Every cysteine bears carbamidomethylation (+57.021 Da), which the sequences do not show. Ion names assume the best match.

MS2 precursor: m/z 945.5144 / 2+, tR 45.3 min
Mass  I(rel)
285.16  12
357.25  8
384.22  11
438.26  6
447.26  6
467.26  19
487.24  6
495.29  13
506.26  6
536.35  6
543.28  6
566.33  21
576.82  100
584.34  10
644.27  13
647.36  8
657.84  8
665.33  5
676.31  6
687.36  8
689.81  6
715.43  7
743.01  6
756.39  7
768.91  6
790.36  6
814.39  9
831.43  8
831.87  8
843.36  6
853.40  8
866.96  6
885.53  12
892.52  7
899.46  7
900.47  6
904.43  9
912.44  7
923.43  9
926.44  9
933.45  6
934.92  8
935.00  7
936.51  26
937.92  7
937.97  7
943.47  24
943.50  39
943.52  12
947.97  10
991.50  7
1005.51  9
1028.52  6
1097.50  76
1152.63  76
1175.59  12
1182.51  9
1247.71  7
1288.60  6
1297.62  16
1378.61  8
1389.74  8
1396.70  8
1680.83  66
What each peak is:
y8	1005.51
y10 +GL	1175.59
y12 +TI	1389.74
b6	715.43
b8 +GL	885.53
b5-H2O	584.34
precursor-H2O^2	936.51
Proposed peptide: ILHHTIGLPDFTQELR
Probability: 60%
Could also be: anything else, 40%
Observed mass: 1889.014 Da

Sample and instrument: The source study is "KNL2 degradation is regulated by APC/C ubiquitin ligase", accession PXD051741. Origin (species): Arabidopsis thaliana. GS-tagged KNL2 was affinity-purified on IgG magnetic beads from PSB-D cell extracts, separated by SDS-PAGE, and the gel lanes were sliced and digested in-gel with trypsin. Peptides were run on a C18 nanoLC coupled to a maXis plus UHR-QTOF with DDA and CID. Sample conditions: extract: IgG bead affinity purification, in-gel tryptic digest. Cleaved with trypsin. Source instrument: maXis.